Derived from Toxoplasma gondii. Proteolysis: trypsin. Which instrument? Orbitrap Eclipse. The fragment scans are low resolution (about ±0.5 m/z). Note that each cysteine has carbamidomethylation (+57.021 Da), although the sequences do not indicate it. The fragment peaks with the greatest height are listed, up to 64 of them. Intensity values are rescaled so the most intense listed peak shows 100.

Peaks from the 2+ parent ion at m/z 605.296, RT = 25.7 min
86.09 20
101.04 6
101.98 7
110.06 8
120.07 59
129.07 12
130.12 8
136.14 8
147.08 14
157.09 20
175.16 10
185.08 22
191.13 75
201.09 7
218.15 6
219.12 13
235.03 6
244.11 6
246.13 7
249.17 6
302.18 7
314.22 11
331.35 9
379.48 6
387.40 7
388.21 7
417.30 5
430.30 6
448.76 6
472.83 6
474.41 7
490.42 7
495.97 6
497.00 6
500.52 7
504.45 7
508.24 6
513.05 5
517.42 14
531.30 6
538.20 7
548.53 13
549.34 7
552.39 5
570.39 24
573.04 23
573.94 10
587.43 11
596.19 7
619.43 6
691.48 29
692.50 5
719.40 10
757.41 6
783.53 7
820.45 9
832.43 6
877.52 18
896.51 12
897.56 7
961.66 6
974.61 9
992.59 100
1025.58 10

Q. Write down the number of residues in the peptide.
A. 10 residues long.

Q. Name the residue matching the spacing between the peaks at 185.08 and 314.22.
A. The interval measures 129.14 and matches glutamate (E), residue mass 129.04.

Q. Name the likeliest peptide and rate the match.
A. LAELM[+15.9949]QM[+15.9949]DVK
Est. probability: 0.99

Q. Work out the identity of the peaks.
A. 147.08 [y1], 246.13 [y2], 508.24 [y4], 783.53 [y6], 896.51 [y7], 448.76 [y7(2+)], 1025.58 [y8], 185.08 [b2], 314.22 [b3], 129.07 [y1-H2O], 619.43 [y5-NH3], 832.43 [b7-NH3], 157.09 [a2], 897.56 [y7 13C]

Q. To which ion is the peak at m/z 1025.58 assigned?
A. The ion at m/z 1025.58 is y8, corresponding to the last 8 residues (ELMQMDVK), charge 1+.